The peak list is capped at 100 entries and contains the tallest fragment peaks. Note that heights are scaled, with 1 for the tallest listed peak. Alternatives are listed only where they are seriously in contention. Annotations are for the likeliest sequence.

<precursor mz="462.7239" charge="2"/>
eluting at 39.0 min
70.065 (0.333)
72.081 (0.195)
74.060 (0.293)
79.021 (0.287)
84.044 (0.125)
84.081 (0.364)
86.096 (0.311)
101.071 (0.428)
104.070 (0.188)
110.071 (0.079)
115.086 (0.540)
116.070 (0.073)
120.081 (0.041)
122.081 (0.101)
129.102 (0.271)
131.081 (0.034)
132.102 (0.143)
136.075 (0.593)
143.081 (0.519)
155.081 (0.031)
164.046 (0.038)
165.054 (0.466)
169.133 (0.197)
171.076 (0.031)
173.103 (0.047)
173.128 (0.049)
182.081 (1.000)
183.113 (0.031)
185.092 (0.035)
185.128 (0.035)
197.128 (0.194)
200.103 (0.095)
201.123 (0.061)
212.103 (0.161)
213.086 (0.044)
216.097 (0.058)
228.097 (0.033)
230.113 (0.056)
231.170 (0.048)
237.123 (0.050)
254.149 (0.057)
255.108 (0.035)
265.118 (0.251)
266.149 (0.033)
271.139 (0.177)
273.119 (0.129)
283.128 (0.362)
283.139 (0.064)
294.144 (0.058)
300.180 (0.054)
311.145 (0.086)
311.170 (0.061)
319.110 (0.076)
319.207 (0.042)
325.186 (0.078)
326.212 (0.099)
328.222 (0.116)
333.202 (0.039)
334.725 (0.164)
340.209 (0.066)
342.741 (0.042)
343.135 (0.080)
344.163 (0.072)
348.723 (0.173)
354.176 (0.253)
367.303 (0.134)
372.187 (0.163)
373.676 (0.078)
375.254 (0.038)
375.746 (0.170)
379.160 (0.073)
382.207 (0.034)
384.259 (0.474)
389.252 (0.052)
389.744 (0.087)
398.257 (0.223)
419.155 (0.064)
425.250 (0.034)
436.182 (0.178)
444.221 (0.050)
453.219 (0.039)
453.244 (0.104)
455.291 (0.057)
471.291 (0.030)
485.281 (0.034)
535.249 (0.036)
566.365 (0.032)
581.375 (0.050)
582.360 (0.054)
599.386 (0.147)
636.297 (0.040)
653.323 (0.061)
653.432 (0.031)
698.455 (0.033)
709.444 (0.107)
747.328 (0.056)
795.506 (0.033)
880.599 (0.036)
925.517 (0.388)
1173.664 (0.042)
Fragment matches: 182.081: y1; 283.128: y2; 143.081: b2; 271.139: b3; 372.187: b4; 265.118: y2-H2O; 379.160: y3-H2O; 436.182: y4-H2O; 535.249: y5-H2O; 636.297: y6-H2O; 354.176: b4-H2O; 453.244: b5-H2O; 115.086: a2; 255.108: int(GNT-H2O); 273.119: int(GNT); 72.081: imm(V); 74.060: imm(T); 84.044: imm(Q-NH3); 101.071: imm(Q); 136.075: imm(Y)
Peptide call: AAQTVGNTY (prob. 99%)
PTMs: none; Chemical formula: C39H61N11O15; Precursor mass error: -1.7 ppm; Matched intensity: 40%; Bonds covered: 5 of 8; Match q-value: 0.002; Protein: UBX domain-containing protein 4 (UBXN4, Q92575); Protein's organism: Homo sapiens; Neutral mass: 923.433 Da; Order taken from the database: V5-N7

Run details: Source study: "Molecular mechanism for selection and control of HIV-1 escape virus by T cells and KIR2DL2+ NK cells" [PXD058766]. Organisms in this study: Homo sapiens and Human immunodeficiency virus 1. Sample details: strain: CD4.221-C*12:02; material: B lymphoblastoid cells; treatment: HIV-1 NL4-3 infection; genotype: virus wild type; time: 3 days post infection; extract: HLA class I peptides (W6/32 immunoprecipitation); fraction: even fraction pool. Protease digestion: not performed. Note that the instrument was Q Exactive HF.